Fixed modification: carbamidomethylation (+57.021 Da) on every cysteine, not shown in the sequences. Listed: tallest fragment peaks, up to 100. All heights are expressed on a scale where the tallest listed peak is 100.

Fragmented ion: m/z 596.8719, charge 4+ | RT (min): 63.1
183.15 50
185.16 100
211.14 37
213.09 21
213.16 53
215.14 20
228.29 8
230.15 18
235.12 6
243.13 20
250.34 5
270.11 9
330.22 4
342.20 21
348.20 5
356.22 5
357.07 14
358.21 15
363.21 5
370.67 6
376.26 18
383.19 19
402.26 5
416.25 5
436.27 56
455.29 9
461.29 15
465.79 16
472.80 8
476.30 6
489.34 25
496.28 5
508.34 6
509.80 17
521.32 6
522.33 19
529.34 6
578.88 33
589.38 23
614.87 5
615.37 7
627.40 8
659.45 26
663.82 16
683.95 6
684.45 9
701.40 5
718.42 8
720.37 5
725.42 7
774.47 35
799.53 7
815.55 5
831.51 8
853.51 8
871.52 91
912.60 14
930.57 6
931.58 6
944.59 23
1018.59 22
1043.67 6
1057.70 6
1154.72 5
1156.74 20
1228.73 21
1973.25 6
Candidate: VLELIKPHILPIFPDGLITKK
Certainty: confident
Modified residues: none
Molecular formula: C116H194N26O27
Theoretical neutral mass: 2383.4607 Da
Mass error: -0.9 ppm
Bonds covered: 13 of 20
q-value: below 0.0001
Taxon: Caulobacter vibrioides
Neutral mass: 2383.458 Da
Order taken from the database: V1-L2, I5-H8, G16-L17, T19-K21
Peak identities: 183.15 = int(LP-CO); 185.16 = a2; 211.14 = int(LP); 213.09 = int(PD); 213.16 = b2; 215.14 = int(IT); 230.15 = int(TK); 235.12 = int(PH); 243.13 = int(LE); 270.11 = int(PDG); 330.22 = y6++; 342.20 = b3; 348.20 = int(PHI); 356.22 = int(LEL); 358.21 = int(PIF); 363.21 = int(KPH); 376.26 = y3; 383.19 = int(PDGL); 436.27 = y8++; 455.29 = b4; 461.29 = int(PHIL); 465.79 = b8++; 476.30 = int(IKPH); 489.34 = y4; 496.28 = int(PDGLI); 509.80 = y9++; 522.33 = b9++; 578.88 = b10++; 614.87 = y11++; 627.40 = b11++; 659.45 = y6; 683.95 = b12++; 684.45 = b12++ isotope; 774.47 = y7; 853.51 = y8-H2O; 871.52 = y8; 930.57 = b8; 931.58 = b8 isotope; 1018.59 = y9; 1043.67 = b9; 1156.74 = b10; 1228.73 = y11

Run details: Species of origin: Caulobacter vibrioides. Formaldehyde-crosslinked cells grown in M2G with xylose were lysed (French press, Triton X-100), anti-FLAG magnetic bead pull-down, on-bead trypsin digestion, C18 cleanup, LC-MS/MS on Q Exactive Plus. Proteins were proteolysed with trypsin. Precursors were fragmented using HCD; instrument: Q Exactive Plus.